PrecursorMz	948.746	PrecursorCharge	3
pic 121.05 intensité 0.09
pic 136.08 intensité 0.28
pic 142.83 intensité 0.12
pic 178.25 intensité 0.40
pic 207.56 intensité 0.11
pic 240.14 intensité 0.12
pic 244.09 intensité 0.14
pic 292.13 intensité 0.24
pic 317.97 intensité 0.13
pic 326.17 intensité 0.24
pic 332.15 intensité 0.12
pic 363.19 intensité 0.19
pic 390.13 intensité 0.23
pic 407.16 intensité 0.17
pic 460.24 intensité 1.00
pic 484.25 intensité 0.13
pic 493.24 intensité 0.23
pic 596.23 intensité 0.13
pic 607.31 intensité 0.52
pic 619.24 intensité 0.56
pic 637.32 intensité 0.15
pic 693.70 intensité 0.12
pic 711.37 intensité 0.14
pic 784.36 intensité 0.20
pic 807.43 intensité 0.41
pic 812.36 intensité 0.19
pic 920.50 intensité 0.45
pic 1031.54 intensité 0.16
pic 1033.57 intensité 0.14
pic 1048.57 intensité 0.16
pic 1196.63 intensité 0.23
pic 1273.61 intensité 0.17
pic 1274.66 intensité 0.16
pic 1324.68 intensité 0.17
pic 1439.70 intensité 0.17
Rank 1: [Gln->pyro-Glu]-QTYQDIDSDDDDTSDVQITVFPSEK, probability 0.90
Formula: C120H178N28O52; Calculated mass: 2843.2145 Da; Explained intensity: 47%; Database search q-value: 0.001; Taxon: Caenorhabditis elegans; Order taken from the database: Q1-D5, I6-V16, Q17-I18, T19-V20, S23-K25
Interpreted peaks:
136.08 immonium Y
244.09 internal QD
292.13 internal YQ
363.19 y3
407.16 internal YQD
460.24 y4
607.31 y5
619.24 b5
807.43 y7
1031.54 y9-NH3
1048.57 y9

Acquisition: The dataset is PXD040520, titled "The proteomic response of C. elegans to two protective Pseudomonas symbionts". The sample is from Caenorhabditis elegans. Experimental condition: material: whole body; genotype: wild type; treatment: Escherichia coli OP50 (control); time: 12 h post L4 (young adult); medium: peptone-free medium plates. The proteins underwent trypsin digestion. The instrument was Orbitrap Fusion Lumos, and the fragmentation method was HCD.